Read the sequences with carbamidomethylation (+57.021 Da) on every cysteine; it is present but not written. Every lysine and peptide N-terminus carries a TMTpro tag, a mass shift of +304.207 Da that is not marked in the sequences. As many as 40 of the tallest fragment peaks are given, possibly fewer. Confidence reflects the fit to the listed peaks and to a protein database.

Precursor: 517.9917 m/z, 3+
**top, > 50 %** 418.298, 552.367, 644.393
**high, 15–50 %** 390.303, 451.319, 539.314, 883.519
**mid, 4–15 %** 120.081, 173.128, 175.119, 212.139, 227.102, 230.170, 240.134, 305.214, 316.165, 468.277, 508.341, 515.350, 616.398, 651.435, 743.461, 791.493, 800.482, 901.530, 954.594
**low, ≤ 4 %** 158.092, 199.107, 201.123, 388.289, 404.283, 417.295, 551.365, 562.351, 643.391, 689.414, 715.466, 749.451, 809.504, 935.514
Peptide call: IPEVGTVTK (confident)
Modifications: only the fixed ones; Chemical formula: C58[13C]14H124N12[15N]4O20; Calculated mass: 1550.9529 Da; Intensity explained: 79%; Bond coverage: 8 of 8; Protein's organism: Mus musculus; Stretches of unproven order: none
Annotated peaks: 418.298 b1 | 644.393 b3 | 552.367 y2 | 451.319 y1 | 390.303 a1 | 883.519 b6-H2O | 800.482 b5 | 305.214 tag ion | 743.461 b4 | 651.435 y3 | 616.398 a3 | 227.102 int(PE) | 173.128 int(TV-CO) | 515.350 b2 | 901.530 b6 | 791.493 y5-H2O | 809.504 y5 | 715.466 a4 | 201.123 int(TV) | 199.107 int(PE-CO)

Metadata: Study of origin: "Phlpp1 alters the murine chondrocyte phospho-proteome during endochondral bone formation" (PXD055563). Sample: Mus musculus. Sample details: material: chondrocytes; extract: total protein (unenriched); fraction: 10. Proteolysis was carried out with trypsin. Instrument used: Orbitrap Fusion Lumos.